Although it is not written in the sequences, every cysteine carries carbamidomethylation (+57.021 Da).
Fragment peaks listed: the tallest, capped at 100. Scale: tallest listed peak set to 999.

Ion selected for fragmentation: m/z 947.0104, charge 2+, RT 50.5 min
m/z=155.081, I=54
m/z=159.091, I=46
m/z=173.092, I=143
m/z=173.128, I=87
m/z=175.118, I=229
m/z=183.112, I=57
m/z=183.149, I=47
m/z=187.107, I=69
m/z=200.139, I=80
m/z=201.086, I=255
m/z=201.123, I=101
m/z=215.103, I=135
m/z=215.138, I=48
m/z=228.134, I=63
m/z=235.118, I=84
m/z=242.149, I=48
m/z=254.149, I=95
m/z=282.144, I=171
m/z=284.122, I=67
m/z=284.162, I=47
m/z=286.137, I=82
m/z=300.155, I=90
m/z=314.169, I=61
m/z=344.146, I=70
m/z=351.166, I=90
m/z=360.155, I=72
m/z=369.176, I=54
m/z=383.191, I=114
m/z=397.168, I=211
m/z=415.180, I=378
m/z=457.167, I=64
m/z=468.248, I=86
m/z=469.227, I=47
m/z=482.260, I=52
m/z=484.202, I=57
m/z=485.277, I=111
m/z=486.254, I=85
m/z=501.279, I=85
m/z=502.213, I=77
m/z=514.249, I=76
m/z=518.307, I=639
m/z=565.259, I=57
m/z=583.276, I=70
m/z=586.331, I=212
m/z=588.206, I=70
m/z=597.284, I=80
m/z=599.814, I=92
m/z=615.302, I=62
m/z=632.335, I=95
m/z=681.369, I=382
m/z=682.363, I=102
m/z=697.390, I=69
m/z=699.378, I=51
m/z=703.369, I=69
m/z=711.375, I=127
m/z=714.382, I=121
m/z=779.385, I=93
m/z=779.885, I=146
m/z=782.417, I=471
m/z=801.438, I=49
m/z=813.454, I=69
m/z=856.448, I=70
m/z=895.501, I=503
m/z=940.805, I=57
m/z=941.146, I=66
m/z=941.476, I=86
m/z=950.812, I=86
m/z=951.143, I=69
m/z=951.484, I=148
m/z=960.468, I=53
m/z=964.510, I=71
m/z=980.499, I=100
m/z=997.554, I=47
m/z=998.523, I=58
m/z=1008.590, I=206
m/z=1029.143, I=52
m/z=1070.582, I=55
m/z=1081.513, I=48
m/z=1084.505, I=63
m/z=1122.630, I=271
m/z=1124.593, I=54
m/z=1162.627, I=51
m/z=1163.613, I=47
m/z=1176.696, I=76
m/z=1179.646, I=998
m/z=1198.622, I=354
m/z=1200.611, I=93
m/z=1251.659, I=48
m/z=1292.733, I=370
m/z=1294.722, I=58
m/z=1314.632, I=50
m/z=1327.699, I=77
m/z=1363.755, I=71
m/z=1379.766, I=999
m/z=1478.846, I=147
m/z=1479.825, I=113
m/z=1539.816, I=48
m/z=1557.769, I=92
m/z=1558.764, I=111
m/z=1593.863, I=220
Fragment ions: y(1) +R (175.118) | y(4) +PFV (518.307) | y(5) +Y (681.369) | y(6) +T (782.417) | y(7) +L (895.501) | y(8) +L (1008.590) | y(9) +N (1122.630) | y(10) +G (1179.646) | y(11) +L (1292.733) | y(12) +S (1379.766) | y(13) +V (1478.846) | y(14) +N(deam) (1593.863) | b(2) +EA (201.086) | b(3) +V (300.155) | b(4) +N(deam) (415.180) | b(5) +V (514.249) | y(4)-NH3 (501.279) | y(10)-NH3 (1162.627) | b(3)-H2O (282.144) | b(4)-H2O (397.168) | b(6)-H2O (583.276) | b(10)-H2O (980.499) | a(2) (173.092) | a(5) (486.254) | SL-CO internal (173.128) | SL-H2O internal (183.112) | VS internal (187.107) | NL-CO internal (200.139) | SL internal (201.123) | VN(deam) internal (215.103) | LT internal (215.138) | NL internal (228.134) | AVN(deam) internal (286.137) | VN(deam)V internal (314.169)
Match: EAVN(deam)VSLGNLLTYPFVR (prob. 99%)
Molecular formula: C87H137N21O26 | Calculated monoisotopic mass: 1892.0044 Da | Precursor error: +1.0 ppm | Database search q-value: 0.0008 | Residues whose order the peaks leave open: E1-A2, P14-V16

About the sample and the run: Origin (species): Nicotiana benthamiana. Recorded for this sample: material: leaf; treatment: AZD-8055 (TOR inhibitor); dose: 10 µM. Proteolysis was carried out with trypsin. MS instrument: Q Exactive | fragmentation: HCD.